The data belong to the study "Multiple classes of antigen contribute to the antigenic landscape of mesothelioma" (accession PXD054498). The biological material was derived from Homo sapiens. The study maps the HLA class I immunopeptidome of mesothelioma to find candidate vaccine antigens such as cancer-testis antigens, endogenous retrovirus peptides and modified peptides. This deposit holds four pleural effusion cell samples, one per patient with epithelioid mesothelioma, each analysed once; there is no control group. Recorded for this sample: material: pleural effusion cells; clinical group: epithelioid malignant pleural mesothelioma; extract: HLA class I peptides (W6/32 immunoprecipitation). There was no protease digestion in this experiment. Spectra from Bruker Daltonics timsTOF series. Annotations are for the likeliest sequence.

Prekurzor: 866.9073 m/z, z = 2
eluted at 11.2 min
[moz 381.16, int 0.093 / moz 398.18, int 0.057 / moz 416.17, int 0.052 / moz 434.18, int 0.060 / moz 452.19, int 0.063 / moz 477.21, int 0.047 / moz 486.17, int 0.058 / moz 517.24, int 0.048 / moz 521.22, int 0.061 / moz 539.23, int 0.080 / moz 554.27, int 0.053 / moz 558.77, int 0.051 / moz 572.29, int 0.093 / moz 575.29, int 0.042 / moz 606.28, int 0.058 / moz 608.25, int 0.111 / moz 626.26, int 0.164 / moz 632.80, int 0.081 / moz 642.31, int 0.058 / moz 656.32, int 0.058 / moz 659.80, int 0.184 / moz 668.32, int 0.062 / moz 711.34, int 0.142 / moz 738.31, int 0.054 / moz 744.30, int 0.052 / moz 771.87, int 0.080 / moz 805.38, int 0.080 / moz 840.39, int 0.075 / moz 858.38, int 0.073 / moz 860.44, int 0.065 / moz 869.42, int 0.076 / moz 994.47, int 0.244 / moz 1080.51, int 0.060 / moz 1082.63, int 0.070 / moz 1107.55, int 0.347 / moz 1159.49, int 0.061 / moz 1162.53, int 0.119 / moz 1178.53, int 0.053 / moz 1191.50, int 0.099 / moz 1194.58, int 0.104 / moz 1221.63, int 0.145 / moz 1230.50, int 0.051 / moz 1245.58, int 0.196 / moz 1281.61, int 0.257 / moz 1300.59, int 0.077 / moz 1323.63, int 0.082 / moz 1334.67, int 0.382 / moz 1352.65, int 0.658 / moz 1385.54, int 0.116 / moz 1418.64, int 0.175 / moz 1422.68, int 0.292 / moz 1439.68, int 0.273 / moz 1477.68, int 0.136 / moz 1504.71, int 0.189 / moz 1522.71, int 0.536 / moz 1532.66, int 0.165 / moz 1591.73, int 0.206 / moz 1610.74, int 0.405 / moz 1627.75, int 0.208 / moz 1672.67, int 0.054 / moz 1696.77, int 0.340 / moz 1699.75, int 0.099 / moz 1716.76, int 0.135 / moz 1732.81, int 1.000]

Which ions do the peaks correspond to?
y4	381.16
y5	452.19
y6	539.23
y7	626.26
y13	1162.53
y15	1418.64
y16	1532.66
b10	994.47
b11	1107.55
b11^2+	554.27
b12	1194.58
b13	1281.61
b14	1352.65
b15	1439.68
b17	1627.75
y5-H2O	434.18
y6-H2O	521.22
y7-H2O	608.25
b13-NH3^2+	632.80
b14-NH3^2+	668.32
b15-NH3	1422.68
b15-H2O^2+	711.34
b16-H2O	1522.71
b17-NH3	1610.74
b17-H2O^2+	805.38
precursor-NH3^2+	858.38
precursor	1732.81

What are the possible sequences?
SLNQQGAHSALSSASTSS - confident

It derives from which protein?
Matrin-3 (MATR3, P43243), residues 63 to 80.

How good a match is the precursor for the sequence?
Calculated m/z: 866.9085; error: -1.3 ppm.